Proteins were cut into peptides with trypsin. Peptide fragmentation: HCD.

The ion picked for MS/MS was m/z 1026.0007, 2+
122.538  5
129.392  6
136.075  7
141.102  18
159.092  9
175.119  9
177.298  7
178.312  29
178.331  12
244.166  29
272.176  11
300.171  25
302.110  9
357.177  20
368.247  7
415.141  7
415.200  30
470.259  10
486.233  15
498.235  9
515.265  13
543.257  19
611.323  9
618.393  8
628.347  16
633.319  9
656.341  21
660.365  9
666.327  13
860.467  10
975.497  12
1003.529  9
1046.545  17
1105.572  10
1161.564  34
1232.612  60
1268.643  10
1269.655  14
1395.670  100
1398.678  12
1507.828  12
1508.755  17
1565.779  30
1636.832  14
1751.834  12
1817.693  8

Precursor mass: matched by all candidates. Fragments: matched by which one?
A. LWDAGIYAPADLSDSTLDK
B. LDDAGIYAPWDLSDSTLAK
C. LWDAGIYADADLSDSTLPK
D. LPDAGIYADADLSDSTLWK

LWDAGIYADADLSDSTLPK, choice C.

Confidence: confident
Assigned peaks:
mz,ion
136.08,Y immonium
159.09,W immonium
244.17,y2
272.18,a2
300.17,b2
357.18,DAGI internal
415.20,b3
486.23,b4
515.27,y10-NH3++
543.26,b5
628.35,a6
656.34,b6
660.37,y6
860.47,y8
975.50,y9
1046.55,y10
1161.56,y11
1232.61,y12
1395.67,y13
1508.76,y14
1565.78,y15
1636.83,y16
1751.83,y17